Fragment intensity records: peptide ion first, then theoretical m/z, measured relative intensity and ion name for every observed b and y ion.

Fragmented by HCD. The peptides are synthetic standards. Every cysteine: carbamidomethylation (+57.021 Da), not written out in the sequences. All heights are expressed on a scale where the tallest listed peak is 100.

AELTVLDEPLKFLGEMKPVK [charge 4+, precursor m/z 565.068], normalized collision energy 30
147.113/9 (y1)
201.087/69 (b2)
314.171/9 (b3)
343.234/18 (y3)
415.219/7 (b4)
462.944/5 (y12^3)
471.329/5 (y4)
505.958/4 (y13^3)
524.797/4 (y9^2)
544.301/6 (y14^3)
581.995/30 (y15^3)
588.844/7 (y10^2)
602.369/4 (y5)
615.018/13 (y16^3)
648.701/8 (y17^3)
686.395/4 (y18^3)
693.913/43 (y12^2)
758.434/17 (y13^2)
788.433/25 (y7)
815.947/54 (y14^2)
872.489/100 (y15^2)
901.518/4 (y8)
922.023/35 (y16^2)
972.547/11 (y17^2)
1048.586/6 (y9)

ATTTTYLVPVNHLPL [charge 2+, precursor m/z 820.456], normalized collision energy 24
132.102/1 (y1)
173.092/2 (b2)
229.155/28 (y2)
274.140/1 (b3)
342.239/2 (y3)
375.187/3 (b4)
476.235/5 (b5)
582.842/1 (y10^2)
593.341/3 (y5)
639.298/6 (b6)
649.841/1 (b12^2)
683.890/1 (y12^2)
692.409/2 (y6)
706.383/2 (b13^2)
752.383/12 (b7)
754.909/1 (b14^2)
784.938/1 (y14^2)
789.462/100 (y7)
851.451/12 (b8)
888.530/29 (y8)
948.504/1 (b9)
1001.614/21 (y9)
1164.678/18 (y10)
1265.725/7 (y11)
1298.674/1 (b12)
1366.773/3 (y12)
1411.758/10 (b13)
1467.821/1 (y13)

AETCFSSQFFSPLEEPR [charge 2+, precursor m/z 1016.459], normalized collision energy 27
175.119/3 (y1)
201.087/7 (b2)
272.172/50 (y2)
302.135/6 (b3)
401.214/34 (y3)
462.165/9 (b4)
530.257/12 (y4)
609.234/14 (b5)
643.341/5 (y5)
696.266/11 (b6)
740.394/98 (y6)
783.298/4 (b7)
785.880/1 (y13^2)
827.426/100 (y7)
865.896/8 (y14^2)
911.356/16 (b8)
916.420/11 (y15^2)
974.494/67 (y8)
1058.425/20 (b9)
1121.563/64 (y9)
1205.493/13 (b10)
1249.621/22 (y10)
1292.525/11 (b11)
1336.653/31 (y11)
1423.685/43 (y12)
1502.662/1 (b13)
1570.754/13 (y13)
1631.705/3 (b14)

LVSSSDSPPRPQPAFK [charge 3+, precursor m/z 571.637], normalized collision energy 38
147.113/100 (y1)
183.113/19 (y3^2)
213.160/58 (b2)
294.181/89 (y2)
300.192/14 (b3)
462.271/61 (y4)
519.298/45 (y9^2)
562.814/62 (y10^2)
620.328/10 (y11^2)
663.844/15 (y12^2)
687.382/16 (y6)
707.360/23 (y13^2)
750.876/67 (y14^2)
800.410/10 (y15^2)
940.536/41 (y8)
1037.589/66 (y9)
1124.621/28 (y10)
1239.648/14 (y11)
1326.680/21 (y12)

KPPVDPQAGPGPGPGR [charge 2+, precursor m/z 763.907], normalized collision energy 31
226.155/12 (b2)
329.193/1 (y3)
422.276/3 (b4)
483.267/2 (y5)
495.759/5 (y11^2)
537.303/35 (b5)
637.342/5 (y7)
651.333/8 (y14^2)
694.363/8 (y8)
699.860/100 (y15^2)
765.400/4 (y9)
893.459/2 (y10)
990.512/95 (y11)
1105.538/12 (y12)
1204.607/4 (y13)
1301.660/33 (y14)
1398.712/3 (y15)

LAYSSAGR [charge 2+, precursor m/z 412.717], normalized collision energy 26
175.119/1 (y1)
185.128/30 (b2)
232.140/1 (y2)
303.178/5 (y3)
320.656/11 (y6^2)
348.192/3 (b3)
356.175/1 (y7^2)
390.210/17 (y4)
435.224/1 (b4)
477.242/41 (y5)
640.305/100 (y6)
711.342/32 (y7)

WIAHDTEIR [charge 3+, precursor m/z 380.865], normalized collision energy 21
144.605/1 (y2^2)
175.119/4 (y1)
254.637/2 (b4^2)
259.650/1 (y4^2)
288.203/24 (y2)
300.171/3 (b2)
312.150/1 (b5^2)
317.164/1 (y5^2)
362.674/1 (b6^2)
385.693/58 (y6^2)
417.246/10 (y3)
421.212/76 (y7^2)
477.754/100 (y8^2)
508.267/1 (b4)
518.293/14 (y4)
623.294/1 (b5)
633.320/22 (y5)
770.379/4 (y6)
841.416/1 (y7)

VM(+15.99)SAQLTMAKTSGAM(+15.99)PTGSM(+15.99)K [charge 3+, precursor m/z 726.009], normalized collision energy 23
247.111/19 (b2)
334.143/5 (b3)
405.180/3 (b4)
633.315/2 (b12^2)
636.302/13 (y6)
646.323/3 (b6)
649.808/3 (y13^2)
715.328/11 (y14^2)
747.371/3 (b7)
765.852/20 (y15^2)
770.862/4 (b15^2)
783.338/3 (y7)
822.394/17 (y16^2)
886.423/14 (y17^2)
911.396/4 (y9)
921.942/16 (y18^2)
965.458/100 (y19^2)
998.428/3 (y10)
1038.975/9 (y20^2)
1099.476/4 (y11)

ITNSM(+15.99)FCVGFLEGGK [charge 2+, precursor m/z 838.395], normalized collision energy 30
147.113/10 (y1)
204.134/9 (y2)
215.139/20 (b2)
261.156/59 (y3)
329.182/6 (b3)
390.198/41 (y4)
416.214/10 (b4)
503.282/37 (y5)
563.249/6 (b5)
630.791/5 (y11^2)
650.351/18 (y6)
674.307/5 (y12^2)
707.372/100 (y7)
710.318/2 (b6)
731.329/4 (y13^2)
781.853/6 (y14^2)
806.441/52 (y8)
966.471/67 (y9)
969.417/2 (b8)
1113.540/81 (y10)
1173.507/2 (b10)
1260.575/20 (y11)
1347.607/22 (y12)
1461.650/14 (y13)

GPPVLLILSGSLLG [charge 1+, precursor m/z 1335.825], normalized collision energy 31
351.203/14 (b4)
464.287/38 (b5)
577.371/83 (b6)
690.455/100 (b7)
803.539/47 (b8)
1034.625/14 (b11)
1260.793/15 (b13)

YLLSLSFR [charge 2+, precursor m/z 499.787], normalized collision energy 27
175.119/2 (y1)
261.655/1 (y4^2)
277.155/47 (b2)
322.187/1 (y2)
361.713/2 (y6^2)
390.239/3 (b3)
409.219/8 (y3)
418.255/1 (y7^2)
477.271/1 (b4)
522.303/12 (y4)
590.355/1 (b5)
609.336/49 (y5)
722.420/100 (y6)
835.504/9 (y7)

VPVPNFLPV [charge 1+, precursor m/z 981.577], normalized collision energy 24
197.128/1 (b2)
215.139/1 (y2)
296.197/1 (b3)
328.223/1 (y3)
393.250/1 (b4)
475.292/1 (y4)
507.293/2 (b5)
654.361/11 (b6)
686.387/39 (y6)
767.445/100 (b7)
785.456/3 (y7)
864.498/2 (b8)
882.508/3 (y8)

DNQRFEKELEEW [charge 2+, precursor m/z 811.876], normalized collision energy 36
205.097/71 (y1)
230.077/18 (b2)
334.140/8 (y2)
358.136/6 (b3)
395.678/1 (b6^2)
459.725/5 (b7^2)
514.237/38 (b4)
524.246/66 (b8^2)
576.266/1 (y4)
580.788/22 (b9^2)
633.312/13 (y9^2)
645.310/12 (b10^2)
661.305/20 (b5)
709.831/7 (b11^2)
754.362/3 (y11^2)
790.348/100 (b6)
833.404/3 (y6)
918.443/41 (b7)
1047.485/48 (b8)
1160.569/12 (b9)
1289.612/12 (b10)
1418.655/2 (b11)

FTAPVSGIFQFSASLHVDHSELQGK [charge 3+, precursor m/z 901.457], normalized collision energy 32
147.113/9 (y1)
204.134/12 (y2)
249.123/6 (b2)
332.193/9 (y3)
661.352/10 (y6)
754.379/12 (y14^2)
798.410/29 (y7)
827.913/32 (y15^2)
891.942/11 (y16^2)
965.476/60 (y17^2)
1012.506/23 (y9)
1021.510/10 (b19^2)
1050.529/46 (y19^2)
1094.045/100 (y20^2)
1143.579/25 (y21^2)
1149.565/33 (y10)
1192.106/53 (y22^2)
1507.750/8 (y14)
1654.818/9 (y15)